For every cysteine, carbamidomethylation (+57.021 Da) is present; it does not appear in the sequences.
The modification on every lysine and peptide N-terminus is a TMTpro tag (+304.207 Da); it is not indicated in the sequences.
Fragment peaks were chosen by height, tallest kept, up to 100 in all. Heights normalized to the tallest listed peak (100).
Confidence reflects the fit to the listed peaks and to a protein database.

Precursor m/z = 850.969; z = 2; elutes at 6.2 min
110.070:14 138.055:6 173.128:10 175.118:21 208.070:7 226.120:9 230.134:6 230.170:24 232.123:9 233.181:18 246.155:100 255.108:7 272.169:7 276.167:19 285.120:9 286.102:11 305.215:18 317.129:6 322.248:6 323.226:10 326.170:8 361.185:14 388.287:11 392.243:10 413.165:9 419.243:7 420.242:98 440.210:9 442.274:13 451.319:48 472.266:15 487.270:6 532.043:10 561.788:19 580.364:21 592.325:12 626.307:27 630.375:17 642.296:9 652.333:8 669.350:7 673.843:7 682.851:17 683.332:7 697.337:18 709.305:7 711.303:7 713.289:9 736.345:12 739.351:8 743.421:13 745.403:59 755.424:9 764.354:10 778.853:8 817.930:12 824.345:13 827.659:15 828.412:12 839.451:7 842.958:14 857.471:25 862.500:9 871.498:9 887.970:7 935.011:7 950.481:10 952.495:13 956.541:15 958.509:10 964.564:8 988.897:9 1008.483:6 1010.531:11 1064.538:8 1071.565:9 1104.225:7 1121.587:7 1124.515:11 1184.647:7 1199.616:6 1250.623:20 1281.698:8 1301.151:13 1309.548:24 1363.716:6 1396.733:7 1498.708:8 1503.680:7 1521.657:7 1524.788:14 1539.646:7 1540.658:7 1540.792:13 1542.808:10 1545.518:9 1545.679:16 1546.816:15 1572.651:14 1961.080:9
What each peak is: {"y1": 451.319, "y2": 580.364, "y3": 743.421, "y4": 857.471, "y5": 956.541, "y6": 1071.565, "y7": 1184.647, "y8": 1281.698, "b1": 420.242, "b3": 630.375, "b4": 745.403, "b6": 958.509, "b7": 1121.587, "b8": 1250.623, "y4-18": 839.451, "a1": 392.243, "int(PID)": 326.170, "cleaved tag": 305.215}
Suggested sequence: DPIDVNYEK
ID confidence: 0.99
Mods: only the fixed ones
Calculated mass: 1699.9278 Da
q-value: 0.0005
Protein's organism: Homo sapiens

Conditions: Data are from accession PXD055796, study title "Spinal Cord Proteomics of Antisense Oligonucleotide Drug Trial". Organism of origin: Homo sapiens. Sample conditions: run type: fraction series; material: spinal cord tissue; extract: high-pH reversed-phase peptide fraction; fraction: 60. Protein digestion was performed with trypsin. Fragmentation was carried out by HCD, with Orbitrap Astral as the instrument.